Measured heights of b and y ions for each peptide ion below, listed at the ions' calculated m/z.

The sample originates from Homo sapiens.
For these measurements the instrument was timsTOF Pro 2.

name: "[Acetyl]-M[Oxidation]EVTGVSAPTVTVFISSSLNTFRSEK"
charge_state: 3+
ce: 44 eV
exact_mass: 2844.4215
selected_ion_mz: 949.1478
mz_array: [319.096, 418.164, 519.212, 519.289, 576.233, 628.318, 675.302, 762.334, 767.405, 907.986, 958.510, 1007.036, 1042.555, 1081.564, 1086.071, 1164.116, 1168.596, 1214.640, 1255.628, 1264.174, 1328.695, 1368.712, 1515.780, 1614.849]
intensity_array: [0.98, 0.75, 1.00, 0.27, 0.26, 0.42, 0.34, 0.41, 0.37, 0.57, 0.28, 0.38, 0.41, 0.16, 0.63, 0.54, 0.12, 0.52, 0.43, 0.56, 0.33, 0.14, 0.14, 0.20]
ion: ["b2", "b3", "b4", "y4", "b5", "y11²⁺", "b6", "b7", "y6", "y16²⁺", "y17²⁺", "y18²⁺", "y19²⁺", "y9", "y20²⁺", "y22²⁺", "y10", "y23²⁺", "y11", "y24²⁺", "y25²⁺", "y12", "y13", "y14"]

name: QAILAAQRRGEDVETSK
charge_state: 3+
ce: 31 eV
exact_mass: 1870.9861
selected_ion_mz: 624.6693
mz_array: [234.145, 313.187, 335.193, 464.235, 504.807, 563.304, 568.345, 597.839, 655.352, 678.330, 688.350, 704.886, 723.868, 769.408, 780.410, 819.932, 836.952, 863.448, 864.395, 872.471, 1309.697]
intensity_array: [0.42, 0.34, 0.39, 0.20, 0.44, 0.62, 0.29, 0.30, 0.73, 0.21, 0.35, 0.32, 0.58, 1.00, 0.71, 0.16, 0.22, 0.55, 0.10, 0.75, 0.18]
ion: ["y2", "b3", "y3", "y4", "b9²⁺", "y5", "b6", "b11²⁺", "b12²⁺", "y6", "y12²⁺", "b13²⁺", "y13²⁺", "b14²⁺", "y14²⁺", "b15²⁺", "y15²⁺", "b16²⁺", "y8", "y16²⁺", "b12"]

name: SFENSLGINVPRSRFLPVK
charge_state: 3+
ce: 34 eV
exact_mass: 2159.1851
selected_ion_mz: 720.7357
mz_array: [235.108, 364.150, 478.193, 550.340, 565.225, 599.875, 656.896, 678.309, 713.438, 741.949, 779.410, 798.491, 842.007, 848.415, 899.028, 963.550, 1007.547, 1037.084, 1061.526]
intensity_array: [0.42, 0.92, 0.16, 0.26, 0.13, 0.25, 0.37, 0.39, 0.37, 0.37, 0.27, 0.50, 0.53, 0.45, 1.00, 0.82, 0.47, 0.27, 0.24]
ion: ["b2", "b3", "b4", "y9²⁺", "b5", "y10²⁺", "y11²⁺", "b6", "y12²⁺", "y13²⁺", "b14²⁺", "y14²⁺", "y15²⁺", "b8", "y16²⁺", "y17²⁺", "b18²⁺", "y18²⁺", "b10"]

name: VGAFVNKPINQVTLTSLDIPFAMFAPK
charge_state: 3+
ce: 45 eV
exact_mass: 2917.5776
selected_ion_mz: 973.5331
mz_array: [315.203, 375.203, 462.271, 584.827, 684.885, 716.409, 813.462, 835.467, 908.470, 1006.065, 1021.554, 1040.589, 1054.591, 1136.581, 1249.665, 1267.716, 1336.697, 1368.763, 1437.745]
intensity_array: [0.72, 0.45, 0.64, 1.00, 0.07, 0.62, 0.74, 0.87, 0.51, 0.07, 0.58, 0.48, 0.88, 0.18, 0.16, 0.66, 0.52, 0.31, 0.71]
ion: ["y3", "b4", "y4", "b11²⁺", "b13²⁺", "b7", "b8", "b16²⁺", "y8", "b19²⁺", "y9", "b10", "b20²⁺", "y10", "y11", "b12", "y12", "b13", "y13"]

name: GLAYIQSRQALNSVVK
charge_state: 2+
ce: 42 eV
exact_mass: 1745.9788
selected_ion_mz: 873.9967
mz_array: [246.181, 405.213, 432.282, 546.325, 646.356, 858.504, 889.489, 1088.585, 1101.637, 1201.669, 1600.881]
intensity_array: [0.76, 1.00, 0.71, 0.65, 0.10, 0.51, 0.44, 0.38, 0.71, 0.55, 0.81]
ion: ["y2", "b4", "y4", "y5", "b6", "y8", "b8", "b10", "y10", "b11", "b15"]